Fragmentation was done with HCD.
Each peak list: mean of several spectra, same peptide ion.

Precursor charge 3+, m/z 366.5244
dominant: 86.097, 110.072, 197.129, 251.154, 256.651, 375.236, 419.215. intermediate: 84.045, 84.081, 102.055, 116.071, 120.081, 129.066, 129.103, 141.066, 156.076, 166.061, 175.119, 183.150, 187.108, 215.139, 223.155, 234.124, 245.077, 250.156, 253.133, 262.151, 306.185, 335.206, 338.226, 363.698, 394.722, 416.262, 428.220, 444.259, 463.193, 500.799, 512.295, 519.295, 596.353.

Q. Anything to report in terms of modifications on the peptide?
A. No modification to report.

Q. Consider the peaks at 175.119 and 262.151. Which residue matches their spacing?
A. Here the gap is 87.032, a match for serine (S) with its residue mass of 87.032.

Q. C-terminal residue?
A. Residue: arginine (R).

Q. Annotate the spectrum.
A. [(84.045, "E-18 immonium"), (86.097, "L/I immonium"), (102.055, "a1"), (110.072, "H immonium"), (175.119, "y1"), (215.139, "a2"), (223.155, "int. HL-28"), (245.077, "int. ED"), (251.154, "int. HL"), (256.651, "y4^2+"), (262.151, "y2"), (306.185, "y5^2+"), (363.698, "y6^2+"), (375.236, "y3"), (419.215, "y7-18^2+"), (428.220, "y7^2+"), (512.295, "y4")]

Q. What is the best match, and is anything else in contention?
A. {"ELEDVHLSR": "confident, 99%"}

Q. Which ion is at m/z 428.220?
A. m/z 428.220 is due to y7^2+, that is, the last 7 residues (EDVHLSR), charge 2+.

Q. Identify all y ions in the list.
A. y1, y2, y3, y4, y5, y6 and y7.